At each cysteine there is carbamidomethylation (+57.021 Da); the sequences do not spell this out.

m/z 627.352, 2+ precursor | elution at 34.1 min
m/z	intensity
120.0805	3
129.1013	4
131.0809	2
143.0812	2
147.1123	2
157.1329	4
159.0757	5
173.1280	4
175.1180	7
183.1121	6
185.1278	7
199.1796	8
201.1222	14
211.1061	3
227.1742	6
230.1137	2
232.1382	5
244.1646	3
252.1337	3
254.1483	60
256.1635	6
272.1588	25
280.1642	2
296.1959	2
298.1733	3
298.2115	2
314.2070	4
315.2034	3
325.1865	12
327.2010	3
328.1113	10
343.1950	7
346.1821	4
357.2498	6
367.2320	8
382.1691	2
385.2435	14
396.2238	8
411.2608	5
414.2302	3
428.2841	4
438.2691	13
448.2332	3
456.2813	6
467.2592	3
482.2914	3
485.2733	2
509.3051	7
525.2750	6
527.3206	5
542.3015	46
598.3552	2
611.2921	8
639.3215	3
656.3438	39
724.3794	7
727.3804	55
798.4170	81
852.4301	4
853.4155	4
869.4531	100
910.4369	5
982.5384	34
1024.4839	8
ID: ASILAAANPVNGR 99%
PTMs: none
Theoretical neutral mass: 1252.6888 Da
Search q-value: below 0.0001
Organism: Caenorhabditis elegans
Precursor neutral mass: 1252.689 Da
Order taken from the database: A1-S2, P9-V10
Peak identities:
120.0805	3	unassigned
129.1013	4	unassigned
131.0809	2	a2
143.0812	2	int AA
147.1123	2	unassigned
157.1329	4	int LA-CO
159.0757	5	b2
173.1280	4	int SI-CO
175.1180	7	y1
183.1121	6	int SI-H2O
185.1278	7	int LA
199.1796	8	int IL-CO
201.1222	14	int SI
211.1061	3	unassigned
227.1742	6	int IL
230.1137	2	unassigned
232.1382	5	y2
244.1646	3	a3
252.1337	3	unassigned
254.1483	60	b3-H2O
256.1635	6	int LAA
272.1588	25	b3
280.1642	2	unassigned
296.1959	2	int SIL-H2O
298.1733	3	unassigned
298.2115	2	int ILA
314.2070	4	int SIL
315.2034	3	unassigned
325.1865	12	unassigned
327.2010	3	int LAAA
328.1113	10	unassigned
343.1950	7	unassigned
346.1821	4	y3
357.2498	6	a4
367.2320	8	b4-H2O
382.1691	2	unassigned
385.2435	14	b4
396.2238	8	unassigned
411.2608	5	unassigned
414.2302	3	unassigned
428.2841	4	a5
438.2691	13	b5-H2O
448.2332	3	unassigned
456.2813	6	b5
467.2592	3	unassigned
482.2914	3	unassigned
485.2733	2	unassigned
509.3051	7	b6-H2O
525.2750	6	y5-NH3
527.3206	5	b6
542.3015	46	y5
598.3552	2	b7
611.2921	8	unassigned
639.3215	3	y6-NH3
656.3438	39	y6
724.3794	7	unassigned
727.3804	55	y7
798.4170	81	y8
852.4301	4	y9-NH3
853.4155	4	unassigned
869.4531	100	y9
910.4369	5	unassigned
982.5384	34	y10
1024.4839	8	unassigned

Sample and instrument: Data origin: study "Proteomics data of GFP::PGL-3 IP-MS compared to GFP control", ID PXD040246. The biological source of the sample is Caenorhabditis elegans. The sample: material: embryos; treatment: heat stress (26 °C); extract: GFP-Trap immunoprecipitation. Digestion was done with trypsin. How were the spectra acquired? On Orbitrap Exploris 480, using HCD.